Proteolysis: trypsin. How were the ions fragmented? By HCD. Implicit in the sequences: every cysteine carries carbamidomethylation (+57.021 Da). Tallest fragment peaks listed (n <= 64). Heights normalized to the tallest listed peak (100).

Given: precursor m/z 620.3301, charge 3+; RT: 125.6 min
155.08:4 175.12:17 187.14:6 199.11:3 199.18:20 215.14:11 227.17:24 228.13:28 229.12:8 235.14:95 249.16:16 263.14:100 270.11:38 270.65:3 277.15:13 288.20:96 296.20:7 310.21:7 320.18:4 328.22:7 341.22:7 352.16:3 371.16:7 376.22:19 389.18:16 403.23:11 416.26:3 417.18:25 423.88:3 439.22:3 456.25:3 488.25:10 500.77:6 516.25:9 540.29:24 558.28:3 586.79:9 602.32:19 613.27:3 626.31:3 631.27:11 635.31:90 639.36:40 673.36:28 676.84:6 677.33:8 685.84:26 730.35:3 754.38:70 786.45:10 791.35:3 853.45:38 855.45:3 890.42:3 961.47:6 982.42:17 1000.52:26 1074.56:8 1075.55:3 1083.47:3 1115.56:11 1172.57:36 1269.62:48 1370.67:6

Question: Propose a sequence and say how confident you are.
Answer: VYILTPGDFVDVHDLR
Estimated probability: 99%

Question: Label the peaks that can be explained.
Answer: 155.08 PG internal; 175.12 y1; 187.14 LT-CO internal; 199.11 TP internal; 199.18 IL-CO internal; 215.14 LT internal; 227.17 IL internal; 229.12 DL internal; 235.14 a2; 249.16 YI-CO internal; 263.14 b2; 270.11 PGD internal; 270.65 y4++; 277.15 YI internal; 288.20 y2; 310.21 ILT-H2O internal; 320.18 y5++; 328.22 ILT internal; 352.16 DVH internal; 371.16 TPGD internal; 376.22 b3; 403.23 y3; 417.18 PGDF internal; 500.77 y8++; 516.25 PGDFV internal; 540.29 y4; 558.28 y9++; 586.79 y10++; 626.31 y11-H2O++; 631.27 PGDFVD internal; 635.31 y11++; 639.36 y5; 676.84 y12-H2O++; 677.33 y12-H2O++ M+1; 685.84 y12++; 754.38 y6; 853.45 y7; 1000.52 y8; 1115.56 y9; 1172.57 y10; 1269.62 y11; 1370.67 y12